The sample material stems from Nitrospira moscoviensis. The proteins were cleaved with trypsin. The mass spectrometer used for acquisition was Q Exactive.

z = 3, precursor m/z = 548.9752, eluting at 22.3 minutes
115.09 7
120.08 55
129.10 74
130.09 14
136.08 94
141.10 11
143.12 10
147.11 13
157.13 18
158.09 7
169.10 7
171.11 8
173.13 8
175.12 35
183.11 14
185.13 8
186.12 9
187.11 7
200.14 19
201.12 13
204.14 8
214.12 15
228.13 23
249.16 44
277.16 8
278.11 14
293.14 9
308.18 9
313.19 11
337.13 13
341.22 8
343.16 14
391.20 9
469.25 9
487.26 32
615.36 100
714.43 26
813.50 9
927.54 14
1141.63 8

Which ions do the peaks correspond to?
y1: 147.11
y5: 615.36
y5++: 308.18
y6: 714.43
y7: 813.50
y8: 927.54
y10: 1141.63
b2: 277.16
b3: 391.20
y1-H2O: 129.10
y1-NH3: 130.09
a2: 249.16
int VN-CO: 186.12
int NL-CO: 200.14
int VN: 214.12
int NL: 228.13
int YN: 278.11
int VNV: 313.19
int NLD: 343.16
int PTNR: 469.25
Imm-Y: 136.08

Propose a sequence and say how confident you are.
IYNLDVNVVPTNRK
Confidence in the match: 99%
Alternative assignments: n/a

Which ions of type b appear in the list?
b2 and b3.

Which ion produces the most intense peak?
The m/z 615.36 peak is y5, meaning the last 5 residues (PTNRK), charge 1+.

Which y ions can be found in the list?
y1, y5, y6, y7, y8 and y10.